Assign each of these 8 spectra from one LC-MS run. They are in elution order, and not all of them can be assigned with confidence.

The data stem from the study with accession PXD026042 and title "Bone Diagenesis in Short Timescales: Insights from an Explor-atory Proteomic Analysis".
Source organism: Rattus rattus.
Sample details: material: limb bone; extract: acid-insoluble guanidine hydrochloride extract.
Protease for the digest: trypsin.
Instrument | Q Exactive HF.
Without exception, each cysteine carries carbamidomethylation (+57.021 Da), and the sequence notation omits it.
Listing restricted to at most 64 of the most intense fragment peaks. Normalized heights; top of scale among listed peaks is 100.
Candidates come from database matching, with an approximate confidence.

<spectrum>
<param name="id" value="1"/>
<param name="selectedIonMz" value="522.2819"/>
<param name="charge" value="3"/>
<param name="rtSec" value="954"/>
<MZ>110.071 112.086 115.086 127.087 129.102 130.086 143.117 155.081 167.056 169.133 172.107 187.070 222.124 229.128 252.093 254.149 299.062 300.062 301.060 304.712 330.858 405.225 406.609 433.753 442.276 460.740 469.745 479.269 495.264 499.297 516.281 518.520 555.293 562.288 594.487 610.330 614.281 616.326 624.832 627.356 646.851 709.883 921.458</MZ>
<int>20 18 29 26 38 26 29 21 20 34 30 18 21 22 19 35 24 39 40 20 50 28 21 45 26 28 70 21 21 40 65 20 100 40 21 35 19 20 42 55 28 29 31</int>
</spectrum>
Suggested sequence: EGIRGPRGDQGPVGR(+14.02)
Match confidence: 0.40
Annotation:
555.293  y(11)^2
469.745  b(9)^2
516.281  precursor-H2O^3
627.356  y(6)
624.832  y(12)-NH3^2
499.297  y(5)
562.288  b(11)^2
254.149  int GPV
610.330  b(6)
921.458  b(9)-NH3
172.107  y(1)-NH3
709.883  y(14)-NH3^2
460.740  b(9)-H2O^2
127.087  int GP-CO
442.276  y(4)
229.128  y(2)-NH3
479.269  y(14)^3
495.264  b(5)-H2O
155.081  int GP
187.070  b(2)
112.086  Imm-R-NH3

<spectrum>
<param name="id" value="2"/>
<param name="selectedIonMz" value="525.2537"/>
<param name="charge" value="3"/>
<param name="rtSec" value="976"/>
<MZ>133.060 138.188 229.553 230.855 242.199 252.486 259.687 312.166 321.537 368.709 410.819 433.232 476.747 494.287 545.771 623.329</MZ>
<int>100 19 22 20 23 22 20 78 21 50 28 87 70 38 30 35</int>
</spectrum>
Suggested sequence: RISHELESSSSEVN
Match confidence: 0.90
Molecular formula: C63H104N20O27; Intensity explained: 73%; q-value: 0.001; Specificity: one end was not made by the enzyme
Annotation:
133.060  y(1)
433.232  b(7)^2
312.166  b(5)^2
476.747  b(8)^2
368.709  b(6)^2
494.287  b(4)
623.329  b(5)
242.199  a(2)

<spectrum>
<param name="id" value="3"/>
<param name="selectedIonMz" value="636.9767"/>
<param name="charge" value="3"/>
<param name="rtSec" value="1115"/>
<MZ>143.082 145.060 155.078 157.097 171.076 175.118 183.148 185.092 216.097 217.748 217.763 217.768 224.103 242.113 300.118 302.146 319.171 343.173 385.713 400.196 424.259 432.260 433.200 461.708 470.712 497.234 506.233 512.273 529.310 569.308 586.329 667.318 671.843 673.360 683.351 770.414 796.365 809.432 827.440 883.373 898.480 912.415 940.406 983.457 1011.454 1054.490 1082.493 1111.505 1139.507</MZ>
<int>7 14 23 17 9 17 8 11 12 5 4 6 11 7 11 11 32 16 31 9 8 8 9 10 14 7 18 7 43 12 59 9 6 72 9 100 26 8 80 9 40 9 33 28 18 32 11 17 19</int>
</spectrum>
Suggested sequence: GERGPP(+15.99)GESGAAGPSGPIGSR
Match confidence: 0.70
Annotation:
770.414  y(8)
827.440  y(9)
673.360  y(7)
586.329  y(6)
529.310  y(5)
898.480  y(10)
940.406  b(10)
319.171  y(3)
1054.490  a(12)
385.713  y(8)^2
983.457  a(11)
796.365  b(8)
1139.507  b(13)
1011.454  b(11)
506.233  b(11)^2
157.097  int PS-CO
175.118  y(1)
343.173  b(3)
470.712  b(10)^2
145.060  int SG
569.308  y(6)-NH3
216.097  int SGA
224.103  int GPS-H2O
185.092  int PS
300.118  int P(+15.99)GE
302.146  y(3)-NH3
1082.493  b(12)
461.708  b(10)-H2O^2
400.196  b(4)
883.373  b(9)
912.415  a(10)
667.318  b(7)
171.076  int P(+15.99)G
433.200  b(9)-H2O^2
432.260  y(4)
809.432  y(9)-H2O
242.113  int GPS
512.273  y(5)-NH3
143.082  int AA

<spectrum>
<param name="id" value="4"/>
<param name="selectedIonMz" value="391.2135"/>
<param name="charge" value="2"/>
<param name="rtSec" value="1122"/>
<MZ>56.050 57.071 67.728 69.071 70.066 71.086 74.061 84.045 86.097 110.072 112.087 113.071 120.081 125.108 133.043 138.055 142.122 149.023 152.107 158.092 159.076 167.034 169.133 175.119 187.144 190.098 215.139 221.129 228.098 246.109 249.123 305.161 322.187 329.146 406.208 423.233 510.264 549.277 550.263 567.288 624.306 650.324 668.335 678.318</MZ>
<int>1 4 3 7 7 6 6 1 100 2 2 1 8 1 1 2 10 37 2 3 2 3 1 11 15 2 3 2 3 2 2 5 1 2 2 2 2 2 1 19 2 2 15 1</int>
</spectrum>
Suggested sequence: ITGSTFR
Match confidence: 0.99
Molecular formula: C34H56N10O11; Intensity explained: 68%; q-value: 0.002; Specificity: one end was not made by the enzyme
Annotation:
86.097  Imm-L/I
567.288  y(5)
187.144  a(2)
668.335  y(6)
175.119  y(1)
120.081  Imm-F
74.061  Imm-T
305.161  y(2)-NH3
228.098  int TGS-H2O
215.139  b(2)
158.092  y(1)-NH3
510.264  y(4)
159.076  int TG
249.123  int TF
221.129  int TF-CO
406.208  y(3)-NH3
549.277  y(5)-H2O
423.233  y(3)
650.324  y(6)-H2O
246.109  int TGS
112.087  Imm-R-NH3
550.263  y(5)-NH3
322.187  y(2)

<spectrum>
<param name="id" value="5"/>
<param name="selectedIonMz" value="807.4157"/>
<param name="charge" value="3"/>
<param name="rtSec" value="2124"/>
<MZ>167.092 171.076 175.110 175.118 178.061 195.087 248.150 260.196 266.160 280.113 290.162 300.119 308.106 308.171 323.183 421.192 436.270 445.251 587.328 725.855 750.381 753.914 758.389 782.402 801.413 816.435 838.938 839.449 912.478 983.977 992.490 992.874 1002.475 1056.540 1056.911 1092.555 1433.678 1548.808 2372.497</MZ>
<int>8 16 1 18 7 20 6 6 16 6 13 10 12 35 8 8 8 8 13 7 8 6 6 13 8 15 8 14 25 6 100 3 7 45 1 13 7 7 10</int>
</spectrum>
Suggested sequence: LGHKCFLLSRDFETQAAAQAR at M+1
Match confidence: 0.99
Molecular formula: C105H167N33O31S; Intensity explained: 81%; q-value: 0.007
Annotation:
992.490  y(17)^2
1056.540  y(18)^2
308.171  b(3)
912.478  y(16)^2
195.087  int GH
175.118  y(1)
266.160  int HK
816.435  y(8)
290.162  b(3)-H2O
1092.555  y(10)
587.328  y(6)
782.402  y(14)^2
308.106  int CF
801.413  precursor-NH3^3
750.381  y(19)^3
838.938  y(15)^2
323.183  int GHK
167.092  int GH-CO
445.251  y(4)
421.192  int CFL
436.270  b(4)
1433.678  y(13)-NH3
725.855  y(13)^2
983.977  y(17)-NH3^2
280.113  int CF-CO

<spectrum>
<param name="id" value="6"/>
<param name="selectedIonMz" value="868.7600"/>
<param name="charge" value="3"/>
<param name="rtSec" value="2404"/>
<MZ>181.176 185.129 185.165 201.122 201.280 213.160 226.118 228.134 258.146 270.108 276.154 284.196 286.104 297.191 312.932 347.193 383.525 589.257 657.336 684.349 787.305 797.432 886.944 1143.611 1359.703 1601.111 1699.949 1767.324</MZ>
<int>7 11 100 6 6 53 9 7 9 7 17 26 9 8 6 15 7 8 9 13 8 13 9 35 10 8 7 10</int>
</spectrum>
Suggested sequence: VIAATDCTGQEVTDPAKCNLLAEK
Match confidence: 0.90
Molecular formula: C108H182N30O40S2; Intensity explained: 74%; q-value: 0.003; Specificity: one end was not made by the enzyme
Annotation:
185.165  a(2)
213.160  b(2)
1143.611  y(10)
284.196  b(3)
276.154  y(2)
347.193  y(3)
684.349  int PAKCNL
185.129  int IA
1359.703  y(12)
258.146  y(2)-H2O
886.944  y(16)^2
297.191  int PAK
228.134  int NL
201.122  int VT

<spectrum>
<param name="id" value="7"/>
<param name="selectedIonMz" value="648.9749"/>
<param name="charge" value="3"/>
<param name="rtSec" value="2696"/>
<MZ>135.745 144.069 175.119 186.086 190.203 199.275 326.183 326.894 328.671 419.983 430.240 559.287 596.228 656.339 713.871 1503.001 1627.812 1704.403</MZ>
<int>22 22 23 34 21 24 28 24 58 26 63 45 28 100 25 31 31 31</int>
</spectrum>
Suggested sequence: GQFIDHDLDFTPESPAR
Match confidence: 0.90
Molecular formula: C86H125N23O29; Intensity explained: 55%; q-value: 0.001; Specificity: one end was not made by the enzyme
Annotation:
656.339  y(6)
430.240  y(4)
328.671  y(6)^2
559.287  y(5)
186.086  b(2)
326.183  y(3)-NH3
175.119  y(1)

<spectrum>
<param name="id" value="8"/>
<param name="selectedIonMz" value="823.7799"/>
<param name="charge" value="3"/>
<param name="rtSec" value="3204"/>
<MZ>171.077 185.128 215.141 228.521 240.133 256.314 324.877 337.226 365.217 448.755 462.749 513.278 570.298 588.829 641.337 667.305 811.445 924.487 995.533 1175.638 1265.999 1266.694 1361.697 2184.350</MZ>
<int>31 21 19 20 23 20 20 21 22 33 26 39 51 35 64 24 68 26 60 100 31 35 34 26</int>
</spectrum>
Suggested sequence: GERGLP(+15.99)GIAGALGEPGPLGIAGPP(+15.99)GAR
Match confidence: 0.35
Annotation:
1175.638  y(13)
811.445  y(9)
641.337  y(7)
995.533  b(11)
570.298  y(6)
513.278  b(5)
1361.697  y(15)
171.077  int P(+15.99)G
924.487  b(10)
462.749  b(10)^2
365.217  int PGPL
185.128  int IA